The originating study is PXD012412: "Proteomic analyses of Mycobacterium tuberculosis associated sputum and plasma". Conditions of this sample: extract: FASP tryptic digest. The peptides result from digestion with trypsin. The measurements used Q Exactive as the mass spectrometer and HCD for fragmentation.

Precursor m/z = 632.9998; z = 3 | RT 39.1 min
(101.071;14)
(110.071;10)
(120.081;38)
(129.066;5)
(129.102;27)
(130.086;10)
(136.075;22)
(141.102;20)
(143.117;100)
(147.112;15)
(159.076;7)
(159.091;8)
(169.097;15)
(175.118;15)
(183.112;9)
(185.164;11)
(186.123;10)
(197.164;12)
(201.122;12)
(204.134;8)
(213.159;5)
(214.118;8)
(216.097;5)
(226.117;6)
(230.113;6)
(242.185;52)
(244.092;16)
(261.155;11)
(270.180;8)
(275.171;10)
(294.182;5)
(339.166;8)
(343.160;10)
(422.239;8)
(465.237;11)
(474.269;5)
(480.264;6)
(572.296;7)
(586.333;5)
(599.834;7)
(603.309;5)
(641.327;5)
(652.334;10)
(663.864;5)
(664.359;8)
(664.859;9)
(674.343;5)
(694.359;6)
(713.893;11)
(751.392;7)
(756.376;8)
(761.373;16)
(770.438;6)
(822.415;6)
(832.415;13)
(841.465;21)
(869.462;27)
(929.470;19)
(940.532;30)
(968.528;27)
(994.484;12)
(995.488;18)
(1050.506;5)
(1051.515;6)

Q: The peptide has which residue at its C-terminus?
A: It is lysine (K).

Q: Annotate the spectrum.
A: 147.112 y1+ +K, 261.155 y2+ +N, 474.269 y4+ +NV, 603.309 y5+ +E, 674.343 y6+ +A, 761.373 y7+ +S, 832.415 y8+ +A, 929.470 y9+ +P, 465.237 y9++, 230.113 b2+ +TQ, 572.296 b4+ +WR, 756.376 b6+ +PS, 869.462 b7+ +L, 968.528 b8+ +V, 129.102 y1-H2O+, 130.086 y1-NH3+, 841.465 a7+, 940.532 a8+, 343.160 int ENV, 101.071 immonium Q, 159.091 immonium W

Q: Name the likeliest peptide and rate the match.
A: TQWRPSLVPASAENVNK - almost certain, 99%

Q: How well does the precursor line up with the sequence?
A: Theory gives m/z 633.0024; the error is then -4.1 ppm.